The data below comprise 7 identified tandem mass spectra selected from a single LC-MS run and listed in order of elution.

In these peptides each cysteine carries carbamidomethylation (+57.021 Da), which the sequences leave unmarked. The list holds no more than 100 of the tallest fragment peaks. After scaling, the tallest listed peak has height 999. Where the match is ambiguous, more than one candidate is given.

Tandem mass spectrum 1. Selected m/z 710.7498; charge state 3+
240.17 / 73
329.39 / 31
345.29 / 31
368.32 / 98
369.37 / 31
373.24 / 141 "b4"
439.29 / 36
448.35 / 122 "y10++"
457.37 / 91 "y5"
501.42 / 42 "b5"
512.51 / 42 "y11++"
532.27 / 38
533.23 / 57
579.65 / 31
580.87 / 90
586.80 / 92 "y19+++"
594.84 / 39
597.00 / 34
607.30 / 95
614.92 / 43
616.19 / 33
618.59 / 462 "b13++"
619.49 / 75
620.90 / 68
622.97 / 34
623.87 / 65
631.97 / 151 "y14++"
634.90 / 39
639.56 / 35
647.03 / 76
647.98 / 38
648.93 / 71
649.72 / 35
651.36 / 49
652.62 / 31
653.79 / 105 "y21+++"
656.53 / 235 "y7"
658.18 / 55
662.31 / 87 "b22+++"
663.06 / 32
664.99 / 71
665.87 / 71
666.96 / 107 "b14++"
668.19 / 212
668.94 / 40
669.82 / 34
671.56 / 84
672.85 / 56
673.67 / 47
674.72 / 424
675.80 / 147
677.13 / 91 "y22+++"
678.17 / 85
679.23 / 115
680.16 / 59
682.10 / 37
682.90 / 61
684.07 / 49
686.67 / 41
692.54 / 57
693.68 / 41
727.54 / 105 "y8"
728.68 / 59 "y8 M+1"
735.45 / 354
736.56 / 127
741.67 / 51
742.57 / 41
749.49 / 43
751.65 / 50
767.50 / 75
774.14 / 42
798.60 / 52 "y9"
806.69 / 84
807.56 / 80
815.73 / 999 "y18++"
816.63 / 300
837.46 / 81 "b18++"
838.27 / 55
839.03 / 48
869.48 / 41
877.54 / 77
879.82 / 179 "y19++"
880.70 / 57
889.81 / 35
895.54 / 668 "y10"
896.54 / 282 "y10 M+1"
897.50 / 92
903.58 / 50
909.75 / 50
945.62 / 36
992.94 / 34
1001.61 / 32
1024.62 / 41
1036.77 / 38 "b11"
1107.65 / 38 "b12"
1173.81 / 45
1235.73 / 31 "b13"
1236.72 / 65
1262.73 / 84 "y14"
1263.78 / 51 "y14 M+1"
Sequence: TAAEKPAAKPAAKPAAAKPAAAK [very high]

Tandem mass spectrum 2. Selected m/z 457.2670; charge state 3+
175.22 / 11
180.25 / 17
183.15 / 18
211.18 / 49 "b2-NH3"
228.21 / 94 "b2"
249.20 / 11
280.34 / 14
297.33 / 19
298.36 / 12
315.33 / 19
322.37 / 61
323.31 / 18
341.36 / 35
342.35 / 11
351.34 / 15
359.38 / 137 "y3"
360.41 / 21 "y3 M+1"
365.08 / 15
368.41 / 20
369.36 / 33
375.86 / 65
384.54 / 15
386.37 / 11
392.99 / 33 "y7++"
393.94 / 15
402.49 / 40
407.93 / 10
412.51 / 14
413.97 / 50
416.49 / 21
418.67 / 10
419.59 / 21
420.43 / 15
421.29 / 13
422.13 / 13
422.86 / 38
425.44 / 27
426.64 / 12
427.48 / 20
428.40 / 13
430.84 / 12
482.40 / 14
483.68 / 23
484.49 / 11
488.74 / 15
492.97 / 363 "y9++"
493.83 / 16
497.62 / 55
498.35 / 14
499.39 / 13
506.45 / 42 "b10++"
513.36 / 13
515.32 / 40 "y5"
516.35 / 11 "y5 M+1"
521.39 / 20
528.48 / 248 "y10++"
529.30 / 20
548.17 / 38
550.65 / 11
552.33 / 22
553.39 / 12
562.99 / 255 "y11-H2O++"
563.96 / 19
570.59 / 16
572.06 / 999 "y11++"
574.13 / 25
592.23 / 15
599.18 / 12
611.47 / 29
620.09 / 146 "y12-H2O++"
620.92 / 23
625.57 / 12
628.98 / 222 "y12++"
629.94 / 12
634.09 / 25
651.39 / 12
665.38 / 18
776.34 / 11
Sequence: LNSAISRLGVPSR [very high]

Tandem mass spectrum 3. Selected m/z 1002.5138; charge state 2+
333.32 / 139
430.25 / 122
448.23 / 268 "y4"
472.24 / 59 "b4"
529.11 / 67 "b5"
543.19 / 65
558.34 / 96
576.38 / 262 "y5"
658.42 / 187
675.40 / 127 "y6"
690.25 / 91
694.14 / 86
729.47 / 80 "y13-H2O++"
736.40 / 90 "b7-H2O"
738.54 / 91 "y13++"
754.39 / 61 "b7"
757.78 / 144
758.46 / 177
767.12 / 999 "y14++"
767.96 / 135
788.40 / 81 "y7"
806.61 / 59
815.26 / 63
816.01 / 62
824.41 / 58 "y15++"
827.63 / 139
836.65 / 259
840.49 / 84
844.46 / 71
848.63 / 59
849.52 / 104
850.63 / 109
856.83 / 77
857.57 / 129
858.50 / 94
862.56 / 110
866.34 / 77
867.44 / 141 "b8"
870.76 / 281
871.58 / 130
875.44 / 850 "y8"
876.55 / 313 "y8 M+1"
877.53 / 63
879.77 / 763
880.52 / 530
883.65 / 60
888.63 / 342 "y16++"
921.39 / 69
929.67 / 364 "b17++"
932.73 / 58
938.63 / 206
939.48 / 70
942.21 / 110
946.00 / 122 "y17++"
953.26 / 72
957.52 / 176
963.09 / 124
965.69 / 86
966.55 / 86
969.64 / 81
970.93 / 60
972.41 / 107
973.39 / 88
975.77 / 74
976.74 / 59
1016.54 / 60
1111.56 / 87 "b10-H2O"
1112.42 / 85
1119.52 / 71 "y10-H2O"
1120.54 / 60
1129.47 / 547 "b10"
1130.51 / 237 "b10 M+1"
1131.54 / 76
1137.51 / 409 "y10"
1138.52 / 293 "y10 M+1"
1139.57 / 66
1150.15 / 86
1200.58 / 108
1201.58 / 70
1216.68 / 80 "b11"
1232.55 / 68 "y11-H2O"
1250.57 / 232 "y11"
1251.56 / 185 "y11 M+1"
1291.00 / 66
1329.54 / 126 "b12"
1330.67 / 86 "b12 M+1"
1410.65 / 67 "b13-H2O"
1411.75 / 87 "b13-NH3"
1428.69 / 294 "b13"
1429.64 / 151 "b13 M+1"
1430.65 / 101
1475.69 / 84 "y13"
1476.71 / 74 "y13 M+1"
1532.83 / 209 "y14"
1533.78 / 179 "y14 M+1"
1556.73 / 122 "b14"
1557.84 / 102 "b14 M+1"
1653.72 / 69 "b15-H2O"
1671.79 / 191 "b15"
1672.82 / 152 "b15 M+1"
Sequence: IDQDGPKLFDSLVKDGEK [very high]

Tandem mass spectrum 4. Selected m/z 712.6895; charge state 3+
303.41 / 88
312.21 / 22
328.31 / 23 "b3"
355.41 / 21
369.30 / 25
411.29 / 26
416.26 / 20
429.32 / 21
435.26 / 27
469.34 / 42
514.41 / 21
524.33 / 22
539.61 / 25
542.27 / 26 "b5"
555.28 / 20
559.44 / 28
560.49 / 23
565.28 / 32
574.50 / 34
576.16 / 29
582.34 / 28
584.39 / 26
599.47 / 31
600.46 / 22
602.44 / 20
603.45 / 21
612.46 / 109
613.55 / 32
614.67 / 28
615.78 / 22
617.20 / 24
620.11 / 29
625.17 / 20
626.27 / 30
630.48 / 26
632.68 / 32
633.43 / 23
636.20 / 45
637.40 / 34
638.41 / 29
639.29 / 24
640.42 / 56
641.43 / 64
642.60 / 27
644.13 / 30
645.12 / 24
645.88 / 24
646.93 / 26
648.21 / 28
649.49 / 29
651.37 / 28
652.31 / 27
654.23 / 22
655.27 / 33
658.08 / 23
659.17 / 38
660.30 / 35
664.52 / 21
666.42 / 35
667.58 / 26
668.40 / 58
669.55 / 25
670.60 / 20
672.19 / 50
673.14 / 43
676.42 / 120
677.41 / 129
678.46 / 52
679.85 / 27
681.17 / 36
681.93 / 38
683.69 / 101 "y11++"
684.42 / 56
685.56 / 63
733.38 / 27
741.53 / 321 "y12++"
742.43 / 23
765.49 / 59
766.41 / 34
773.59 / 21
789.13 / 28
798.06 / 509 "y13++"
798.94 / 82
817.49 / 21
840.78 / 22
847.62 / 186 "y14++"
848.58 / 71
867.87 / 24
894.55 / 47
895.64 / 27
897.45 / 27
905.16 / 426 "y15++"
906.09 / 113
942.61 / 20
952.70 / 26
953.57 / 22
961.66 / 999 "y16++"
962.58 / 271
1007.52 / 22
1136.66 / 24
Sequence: TLLDVLDSENELYNADRR [high]

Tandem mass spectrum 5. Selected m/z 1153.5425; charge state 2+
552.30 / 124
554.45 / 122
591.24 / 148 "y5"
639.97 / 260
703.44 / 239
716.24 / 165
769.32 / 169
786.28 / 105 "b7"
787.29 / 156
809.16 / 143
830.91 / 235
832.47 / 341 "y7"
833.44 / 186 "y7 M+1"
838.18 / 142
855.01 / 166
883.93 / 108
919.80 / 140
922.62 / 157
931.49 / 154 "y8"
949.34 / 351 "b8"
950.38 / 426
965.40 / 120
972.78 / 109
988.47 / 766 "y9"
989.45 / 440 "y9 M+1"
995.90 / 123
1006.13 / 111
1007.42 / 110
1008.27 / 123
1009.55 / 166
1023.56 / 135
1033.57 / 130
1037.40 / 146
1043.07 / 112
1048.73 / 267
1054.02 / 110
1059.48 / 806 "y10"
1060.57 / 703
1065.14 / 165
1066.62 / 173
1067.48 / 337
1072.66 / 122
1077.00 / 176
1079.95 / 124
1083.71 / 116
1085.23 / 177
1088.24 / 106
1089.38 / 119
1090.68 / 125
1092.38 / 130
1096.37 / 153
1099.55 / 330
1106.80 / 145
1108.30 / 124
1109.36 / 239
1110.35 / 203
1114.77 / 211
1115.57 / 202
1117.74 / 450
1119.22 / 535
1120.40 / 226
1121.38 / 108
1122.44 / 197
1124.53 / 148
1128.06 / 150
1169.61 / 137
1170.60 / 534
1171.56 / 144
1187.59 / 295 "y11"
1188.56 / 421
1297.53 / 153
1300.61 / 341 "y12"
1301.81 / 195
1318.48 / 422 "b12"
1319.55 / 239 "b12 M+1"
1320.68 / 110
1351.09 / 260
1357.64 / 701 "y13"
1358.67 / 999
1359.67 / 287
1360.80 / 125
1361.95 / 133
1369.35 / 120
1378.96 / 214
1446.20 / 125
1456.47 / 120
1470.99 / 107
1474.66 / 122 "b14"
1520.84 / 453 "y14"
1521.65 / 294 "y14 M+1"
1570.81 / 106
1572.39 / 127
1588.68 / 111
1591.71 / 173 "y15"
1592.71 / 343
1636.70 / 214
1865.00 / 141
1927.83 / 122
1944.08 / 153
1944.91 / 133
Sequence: DTDYGYAYGLQAGVIQDITDK [very high]

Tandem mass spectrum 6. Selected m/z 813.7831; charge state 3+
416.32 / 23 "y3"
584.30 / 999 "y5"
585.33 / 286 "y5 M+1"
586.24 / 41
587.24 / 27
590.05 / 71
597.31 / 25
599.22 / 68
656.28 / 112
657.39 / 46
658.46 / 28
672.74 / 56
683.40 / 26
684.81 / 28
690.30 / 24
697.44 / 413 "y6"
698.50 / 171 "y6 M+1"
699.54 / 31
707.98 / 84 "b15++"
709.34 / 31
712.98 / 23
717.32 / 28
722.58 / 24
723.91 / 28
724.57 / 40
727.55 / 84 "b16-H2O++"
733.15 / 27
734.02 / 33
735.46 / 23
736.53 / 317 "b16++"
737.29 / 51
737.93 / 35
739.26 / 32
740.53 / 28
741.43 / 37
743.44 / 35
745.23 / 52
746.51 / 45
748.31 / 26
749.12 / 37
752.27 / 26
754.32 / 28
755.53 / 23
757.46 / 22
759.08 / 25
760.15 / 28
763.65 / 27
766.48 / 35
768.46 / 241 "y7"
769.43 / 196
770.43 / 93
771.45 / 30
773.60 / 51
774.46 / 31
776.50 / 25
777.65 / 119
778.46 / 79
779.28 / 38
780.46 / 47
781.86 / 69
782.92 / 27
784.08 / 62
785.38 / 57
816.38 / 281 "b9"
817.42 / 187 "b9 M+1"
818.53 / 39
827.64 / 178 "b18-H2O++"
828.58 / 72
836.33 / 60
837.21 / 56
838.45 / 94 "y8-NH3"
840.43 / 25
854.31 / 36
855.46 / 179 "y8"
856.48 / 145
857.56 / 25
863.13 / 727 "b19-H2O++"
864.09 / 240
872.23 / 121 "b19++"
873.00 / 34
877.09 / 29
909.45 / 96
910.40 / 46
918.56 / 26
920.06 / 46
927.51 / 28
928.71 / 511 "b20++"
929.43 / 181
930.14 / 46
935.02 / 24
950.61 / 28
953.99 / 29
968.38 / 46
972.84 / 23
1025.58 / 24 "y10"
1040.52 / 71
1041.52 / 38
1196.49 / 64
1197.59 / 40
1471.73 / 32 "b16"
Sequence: APIFSATGAPPSVFAGLSALPAQLR [very high]

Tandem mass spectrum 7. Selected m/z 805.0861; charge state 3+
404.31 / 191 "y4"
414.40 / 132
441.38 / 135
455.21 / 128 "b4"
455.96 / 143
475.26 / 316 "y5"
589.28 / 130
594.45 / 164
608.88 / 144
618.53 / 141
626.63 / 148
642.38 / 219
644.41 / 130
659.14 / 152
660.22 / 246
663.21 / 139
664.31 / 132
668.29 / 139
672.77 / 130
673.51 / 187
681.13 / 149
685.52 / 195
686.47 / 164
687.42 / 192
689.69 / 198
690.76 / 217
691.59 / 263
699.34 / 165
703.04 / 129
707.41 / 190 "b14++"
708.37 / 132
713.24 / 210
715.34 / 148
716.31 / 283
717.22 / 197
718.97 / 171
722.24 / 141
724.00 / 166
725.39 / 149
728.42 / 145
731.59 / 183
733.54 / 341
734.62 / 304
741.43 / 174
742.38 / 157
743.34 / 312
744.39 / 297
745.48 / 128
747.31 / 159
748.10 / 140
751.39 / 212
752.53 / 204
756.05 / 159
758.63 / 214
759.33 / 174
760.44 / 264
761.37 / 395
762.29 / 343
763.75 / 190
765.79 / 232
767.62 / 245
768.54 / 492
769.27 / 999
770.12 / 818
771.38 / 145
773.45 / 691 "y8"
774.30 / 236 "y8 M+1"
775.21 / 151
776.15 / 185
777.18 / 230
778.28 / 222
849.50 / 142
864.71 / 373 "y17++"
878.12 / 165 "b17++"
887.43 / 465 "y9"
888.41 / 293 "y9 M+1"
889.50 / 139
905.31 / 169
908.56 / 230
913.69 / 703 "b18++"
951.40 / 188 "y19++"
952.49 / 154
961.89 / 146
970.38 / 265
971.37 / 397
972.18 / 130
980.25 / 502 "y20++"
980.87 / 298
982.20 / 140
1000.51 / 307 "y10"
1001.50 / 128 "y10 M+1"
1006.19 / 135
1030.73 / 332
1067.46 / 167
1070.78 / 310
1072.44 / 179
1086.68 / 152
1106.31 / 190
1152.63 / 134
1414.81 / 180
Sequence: IELVGSSPTSIEEAINNALAEAGK [high]

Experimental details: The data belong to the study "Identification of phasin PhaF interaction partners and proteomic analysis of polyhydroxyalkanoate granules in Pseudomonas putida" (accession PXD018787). Sample organism: Pseudomonas putida KT2440. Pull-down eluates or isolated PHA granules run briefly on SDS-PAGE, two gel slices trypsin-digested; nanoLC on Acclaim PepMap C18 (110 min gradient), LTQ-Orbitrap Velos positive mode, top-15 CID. Recorded for this sample: strain: KT2440; material: soluble cell lysate, Ni-Sepharose eluate; treatment: His6-PhaF bait pull-down; medium: M63 nitrogen-limited minimal medium with 15 mM sodium octanoate; time: 24 hours; extract: Ni-Sepharose affinity elution. Proteolysis was carried out with trypsin. Instrument: LTQ Orbitrap Velos, CID. MS2 resolution: low (0.5 m/z tolerance).